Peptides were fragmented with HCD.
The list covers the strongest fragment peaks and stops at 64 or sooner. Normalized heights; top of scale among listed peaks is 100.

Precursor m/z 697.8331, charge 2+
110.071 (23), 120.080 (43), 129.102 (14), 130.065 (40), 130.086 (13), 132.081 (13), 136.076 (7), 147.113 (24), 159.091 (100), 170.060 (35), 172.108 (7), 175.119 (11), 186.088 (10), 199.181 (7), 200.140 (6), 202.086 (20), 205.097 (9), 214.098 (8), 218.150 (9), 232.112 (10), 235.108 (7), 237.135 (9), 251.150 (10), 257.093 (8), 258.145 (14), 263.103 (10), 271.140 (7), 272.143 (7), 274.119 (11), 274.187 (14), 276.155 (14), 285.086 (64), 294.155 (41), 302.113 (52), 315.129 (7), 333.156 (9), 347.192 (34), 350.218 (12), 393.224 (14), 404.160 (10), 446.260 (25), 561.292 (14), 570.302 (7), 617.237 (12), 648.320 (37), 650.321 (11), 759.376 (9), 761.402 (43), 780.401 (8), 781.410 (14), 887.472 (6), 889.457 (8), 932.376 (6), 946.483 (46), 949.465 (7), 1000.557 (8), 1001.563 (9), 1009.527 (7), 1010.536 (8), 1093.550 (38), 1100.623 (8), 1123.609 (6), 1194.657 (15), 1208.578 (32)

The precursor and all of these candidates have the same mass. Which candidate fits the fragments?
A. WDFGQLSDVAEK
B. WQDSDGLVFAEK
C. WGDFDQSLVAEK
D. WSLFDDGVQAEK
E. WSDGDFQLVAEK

Candidate A.

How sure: 0.99
Ion assignments:
ion	m/z
Imm-W	159.091
b_2	302.113
y_9	946.483
Imm-F	120.080
y_7	761.402
y_10	1093.550
y_6	648.320
y_3	347.192
y_11	1208.578
y_4	446.260
y_1	147.113
y_2	276.155
y_5	561.292
y_2-H2O	258.145
y_1-H2O	129.102
y_1-NH3	130.086
b_5-NH3	617.237
a_2	274.119
internal-DF	263.103
internal-GQ	186.088
internal-FGQ	333.156
internal-FG	205.097
y_8	889.457
internal-DF-CO	235.108
b_8-NH3	932.376